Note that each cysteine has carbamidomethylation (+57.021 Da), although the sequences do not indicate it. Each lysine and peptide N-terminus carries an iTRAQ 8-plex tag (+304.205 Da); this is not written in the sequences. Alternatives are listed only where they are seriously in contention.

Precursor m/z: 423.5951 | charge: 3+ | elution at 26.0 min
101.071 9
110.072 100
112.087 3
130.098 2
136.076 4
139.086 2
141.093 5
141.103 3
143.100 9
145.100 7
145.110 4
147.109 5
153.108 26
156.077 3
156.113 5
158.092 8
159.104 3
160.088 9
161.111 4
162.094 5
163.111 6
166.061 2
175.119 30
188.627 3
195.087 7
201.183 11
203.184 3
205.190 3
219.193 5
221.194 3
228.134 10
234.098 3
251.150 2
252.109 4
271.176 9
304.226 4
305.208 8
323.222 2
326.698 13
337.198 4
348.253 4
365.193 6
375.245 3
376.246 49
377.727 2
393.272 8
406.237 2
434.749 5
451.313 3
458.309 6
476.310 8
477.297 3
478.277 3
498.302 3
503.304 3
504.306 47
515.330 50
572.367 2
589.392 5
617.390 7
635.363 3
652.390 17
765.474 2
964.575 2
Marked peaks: 175.12 y(1) +R, 458.31 y(4) +GIL, 515.33 y(5) +G, 652.39 y(6) +H, 326.70 y(6)++, 765.47 y(7) +I, 376.25 b(1) +A, 504.31 b(2) +Q, 617.39 b(3) +I, 377.73 b(4)++ +H, 406.24 b(5)++ +G, 434.75 b(6)++ +G, 158.09 y(1)-NH3, 271.18 y(2)-NH3, 498.30 y(5)-NH3, 635.36 y(6)-NH3, 348.25 a(1), 476.31 a(2), 589.39 a(3), 195.09 internal HG, 228.13 internal GGI, 251.15 internal IH, 252.11 internal HGG, 365.19 internal IHGG, 101.07 immonium Q, 110.07 immonium H, 112.09 immonium R-NH3
Candidate: AQIHGGILR (prob. 0.99)
Elemental formula: C49[13C]7H97N18[15N]O14 | Explained intensity: 70% | Cleavages seen: 7 of 8 | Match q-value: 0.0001 | Protein's organism: Homo sapiens

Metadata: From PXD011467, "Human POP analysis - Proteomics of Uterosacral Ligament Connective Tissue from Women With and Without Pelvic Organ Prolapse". Sampled organism(s): Homo sapiens. Recorded for this sample: material: uterosacral ligament connective tissue. Digested with trypsin. Recorded on Q Exactive.